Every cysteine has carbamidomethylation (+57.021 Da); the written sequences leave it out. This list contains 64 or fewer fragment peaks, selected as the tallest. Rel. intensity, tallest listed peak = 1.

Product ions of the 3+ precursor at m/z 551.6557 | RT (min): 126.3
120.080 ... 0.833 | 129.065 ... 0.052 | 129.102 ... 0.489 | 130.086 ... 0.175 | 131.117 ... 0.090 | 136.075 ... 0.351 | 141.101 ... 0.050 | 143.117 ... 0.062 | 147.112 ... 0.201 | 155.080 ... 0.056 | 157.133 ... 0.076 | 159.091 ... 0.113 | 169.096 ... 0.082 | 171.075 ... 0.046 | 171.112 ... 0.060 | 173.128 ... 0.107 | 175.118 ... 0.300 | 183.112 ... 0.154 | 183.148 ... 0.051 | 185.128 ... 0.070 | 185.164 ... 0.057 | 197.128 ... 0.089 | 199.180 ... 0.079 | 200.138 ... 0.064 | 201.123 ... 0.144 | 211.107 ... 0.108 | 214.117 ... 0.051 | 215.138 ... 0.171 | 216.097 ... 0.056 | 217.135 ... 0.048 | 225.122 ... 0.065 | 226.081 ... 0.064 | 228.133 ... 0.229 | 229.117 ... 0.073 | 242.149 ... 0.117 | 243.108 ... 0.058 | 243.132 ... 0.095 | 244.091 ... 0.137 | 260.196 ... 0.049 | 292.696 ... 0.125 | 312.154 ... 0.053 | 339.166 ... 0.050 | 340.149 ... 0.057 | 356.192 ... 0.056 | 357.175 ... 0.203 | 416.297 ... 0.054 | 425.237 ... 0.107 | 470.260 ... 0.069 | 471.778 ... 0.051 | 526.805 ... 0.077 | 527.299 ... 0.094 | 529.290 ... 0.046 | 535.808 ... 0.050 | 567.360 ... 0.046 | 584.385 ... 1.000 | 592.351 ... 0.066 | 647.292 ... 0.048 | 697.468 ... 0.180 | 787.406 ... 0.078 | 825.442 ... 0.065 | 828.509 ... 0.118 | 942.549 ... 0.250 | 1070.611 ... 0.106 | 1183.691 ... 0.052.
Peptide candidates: {"LNEILQNMLPALKR": 0.99}
Elemental formula: C73H129N21O20S
Monoisotopic mass: 1651.9443 Da
Precursor mass error: +0.6 ppm
Bond coverage: 10 of 13
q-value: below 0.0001
Precursor neutral mass: 1651.945 Da
Order taken from the database: L1-N2, P10-A11, L12-K13
Annotation: 141.101: internal PA-CO; 157.133: internal AL-CO; 169.096: internal PA; 175.118: y1; 185.128: internal AL; 200.138: a2; 211.107: b2-NH3; 215.138: internal EI-CO; 216.097: internal NE-CO; 225.122: internal EI-H2O; 226.081: internal NE-H2O; 228.133: b2; 242.149: internal LQ; 243.108: internal QN; 243.132: internal EI; 244.091: internal NE; 292.696: y5^2; 339.166: b3-H2O; 340.149: b3-NH3; 356.192: internal LQN; 357.175: b3; 416.297: y3; 470.260: b4; 471.778: y8^2; 527.299: y9-NH3^2; 535.808: y9^2; 567.360: y5-NH3; 584.385: y5; 592.351: y10^2; 697.468: y6; 825.442: b7; 828.509: y7; 942.549: y8; 1070.611: y9; 1183.691: y10

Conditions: Sample: Sparus aurata. Experimental condition: material: skin mucus; treatment: hypoxia. The protease used was trypsin. Acquisition instrument: Q Exactive.